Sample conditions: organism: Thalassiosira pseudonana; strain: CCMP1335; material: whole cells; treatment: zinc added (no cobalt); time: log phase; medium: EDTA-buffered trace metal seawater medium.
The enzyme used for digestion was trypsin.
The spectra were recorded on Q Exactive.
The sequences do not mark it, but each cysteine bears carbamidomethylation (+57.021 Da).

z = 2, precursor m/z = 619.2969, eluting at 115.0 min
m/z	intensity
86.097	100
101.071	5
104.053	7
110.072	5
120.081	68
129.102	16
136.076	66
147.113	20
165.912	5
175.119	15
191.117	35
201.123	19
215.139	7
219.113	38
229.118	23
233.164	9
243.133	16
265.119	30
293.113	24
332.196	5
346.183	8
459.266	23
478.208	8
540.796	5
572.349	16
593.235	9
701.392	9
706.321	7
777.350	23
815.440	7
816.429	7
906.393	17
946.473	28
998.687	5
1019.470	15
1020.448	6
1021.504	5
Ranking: {"AFLEALDGNCK": "99%"}
Elemental formula: C53H84N14O18S
Monoisotopic mass: 1236.5809 Da
Share of listed intensity explained: 60%
Bond coverage: 7 of 10
Residues whose order the peaks leave open: A1-F2, G8-C10
Peak labels: 147.113 y1; 478.208 y4; 593.235 y5; 706.321 y6; 777.350 y7; 906.393 y8; 1019.470 y9; 219.113 b2; 332.196 b3; 129.102 y1-H2O; 191.117 a2; 201.123 internal LD-CO; 215.139 internal LE-CO; 229.118 internal LD; 243.133 internal LE; 86.097 Imm-L/I; 120.081 Imm-F
Probably mixed in: YEMNELLNGR, charge 2, m/z 619.79; its peaks: 175.119 y1; 293.113 b2; 346.183 y3; 459.266 y4; 572.349 y5; 701.392 y6; 815.440 y7; 946.473 y8